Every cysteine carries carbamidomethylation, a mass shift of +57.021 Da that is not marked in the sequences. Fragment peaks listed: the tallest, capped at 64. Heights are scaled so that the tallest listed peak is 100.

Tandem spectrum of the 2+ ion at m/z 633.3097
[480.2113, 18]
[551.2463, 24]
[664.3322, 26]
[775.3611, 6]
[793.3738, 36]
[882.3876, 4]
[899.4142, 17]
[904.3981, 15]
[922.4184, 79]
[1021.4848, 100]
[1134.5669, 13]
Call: MLVEELADMSK (confidence 0.99)
Elemental formula: C53H92N12O19S2 | Monoisotopic mass: 1264.6043 Da | Error: +0.4 ppm | Matched intensity: 94% | Backbone bonds with an ion: 7 of 10 | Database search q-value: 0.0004 | Measured neutral mass: 1264.605 Da
Fragment annotation:
480.21,y(4)
551.25,y(5)
664.33,y(6)
775.36,y(7)-18
793.37,y(7)
904.40,y(8)-18
922.42,y(8)
1021.48,y(9)
1134.57,y(10)

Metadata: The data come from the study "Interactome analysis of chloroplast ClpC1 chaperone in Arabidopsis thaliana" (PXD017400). The sample under study is from Arabidopsis thaliana. Experimental condition: material: rosette leaf, StrepTactin affinity eluate. For digestion, trypsin was used. Instrument of acquisition: Q Exactive.